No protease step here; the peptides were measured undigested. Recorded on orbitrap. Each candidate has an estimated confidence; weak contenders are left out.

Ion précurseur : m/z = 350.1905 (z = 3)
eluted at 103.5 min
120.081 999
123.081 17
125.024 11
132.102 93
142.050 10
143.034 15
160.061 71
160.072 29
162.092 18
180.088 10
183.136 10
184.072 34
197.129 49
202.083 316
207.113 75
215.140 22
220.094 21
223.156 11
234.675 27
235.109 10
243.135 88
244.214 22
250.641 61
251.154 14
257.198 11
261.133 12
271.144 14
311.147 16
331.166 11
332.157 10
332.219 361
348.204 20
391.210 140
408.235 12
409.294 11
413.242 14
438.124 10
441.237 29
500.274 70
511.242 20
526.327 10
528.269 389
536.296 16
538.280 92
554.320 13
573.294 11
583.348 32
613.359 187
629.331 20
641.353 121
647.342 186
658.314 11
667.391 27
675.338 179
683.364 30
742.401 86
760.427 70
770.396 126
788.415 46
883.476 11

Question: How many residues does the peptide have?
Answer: Length: 8 residues.

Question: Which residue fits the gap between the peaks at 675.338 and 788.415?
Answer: The gap comes to 113.077. The residue that fits is leucine or isoleucine (L/I), residue mass 113.084.

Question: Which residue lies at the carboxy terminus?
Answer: Leucine or isoleucine [L/I].

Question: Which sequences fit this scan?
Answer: FSFRHLEL - 99%

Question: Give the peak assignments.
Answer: {"y1": 132.102, "y5": 667.391, "b2": 235.109, "b4": 538.280, "b5": 675.338, "b6": 788.415, "y2-H2O": 243.135, "y7-H2O": 883.476, "b4-NH3++": 261.133, "b5-NH3": 658.314, "a2": 207.113, "a5": 647.342, "a6": 760.427, "int SFR": 391.210, "int FRH": 441.237, "int SFRH": 528.269, "int RHLE": 536.296, "int FRHL": 554.320, "Imm-F": 120.081}

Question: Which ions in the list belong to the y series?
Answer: y1 and y5.

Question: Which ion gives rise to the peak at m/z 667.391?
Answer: It is y5 at m/z 667.391: the last 5 residues (RHLEL), charge 1+.

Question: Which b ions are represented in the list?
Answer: b2, b4, b5 and b6.

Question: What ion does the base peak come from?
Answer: At m/z 120.081: Imm-F, corresponding to the immonium ion of phenylalanine.